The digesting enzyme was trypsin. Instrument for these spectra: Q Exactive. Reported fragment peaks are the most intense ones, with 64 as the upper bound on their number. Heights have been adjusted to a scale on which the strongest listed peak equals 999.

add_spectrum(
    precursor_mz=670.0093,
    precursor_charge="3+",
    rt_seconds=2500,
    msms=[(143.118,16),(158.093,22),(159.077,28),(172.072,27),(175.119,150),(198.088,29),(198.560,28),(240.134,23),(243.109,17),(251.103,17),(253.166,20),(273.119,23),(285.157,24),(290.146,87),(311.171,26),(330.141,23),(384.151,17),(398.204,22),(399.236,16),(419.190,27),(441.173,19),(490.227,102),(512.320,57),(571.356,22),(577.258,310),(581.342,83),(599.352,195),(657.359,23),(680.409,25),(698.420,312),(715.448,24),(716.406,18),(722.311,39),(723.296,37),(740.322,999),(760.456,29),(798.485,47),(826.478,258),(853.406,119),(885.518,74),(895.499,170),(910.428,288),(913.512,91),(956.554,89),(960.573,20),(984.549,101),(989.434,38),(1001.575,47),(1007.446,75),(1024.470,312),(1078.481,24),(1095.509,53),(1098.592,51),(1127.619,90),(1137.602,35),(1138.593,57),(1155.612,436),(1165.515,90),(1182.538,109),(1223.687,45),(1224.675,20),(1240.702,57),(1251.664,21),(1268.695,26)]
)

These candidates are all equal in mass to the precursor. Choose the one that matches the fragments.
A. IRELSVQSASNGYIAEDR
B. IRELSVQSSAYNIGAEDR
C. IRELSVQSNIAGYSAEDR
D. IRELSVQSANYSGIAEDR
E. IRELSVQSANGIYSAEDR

E, that is, IRELSVQSANGIYSAEDR.

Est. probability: 0.98
Labelled peaks:
* 175.119 = y1 +R
* 290.146 = y2 +D
* 419.190 = y3 +E
* 490.227 = y4 +A
* 577.258 = y5 +S
* 740.322 = y6 +Y
* 853.406 = y7 +I
* 910.428 = y8 +G
* 1024.470 = y9 +N
* 1095.509 = y10 +A
* 1182.538 = y11 +S
* 399.236 = b3 +IRE
* 512.320 = b4 +L
* 599.352 = b5 +S
* 698.420 = b6 +V
* 826.478 = b7 +Q
* 913.512 = b8 +S
* 984.549 = b9 +A
* 1098.592 = b10 +N
* 1155.612 = b11 +G
* 1268.695 = b12 +I
* 158.093 = y1-NH3
* 273.119 = y2-NH3
* 722.311 = y6-H2O
* 723.296 = y6-NH3
* 1007.446 = y9-NH3
* 1078.481 = y10-NH3
* 1165.515 = y11-NH3
* 253.166 = b2-NH3
* 581.342 = b5-H2O
* 680.409 = b6-H2O
* 895.499 = b8-H2O
* 1137.602 = b11-H2O
* 1138.593 = b11-NH3
* 1251.664 = b12-NH3
* 571.356 = a5
* 798.485 = a7
* 885.518 = a8
* 956.554 = a9
* 1127.619 = a11
* 1240.702 = a12
* 159.077 = SA internal
* 172.072 = NG internal
* 243.109 = ANG internal
* 251.103 = YS internal
* 285.157 = NGI internal
* 330.141 = SANG internal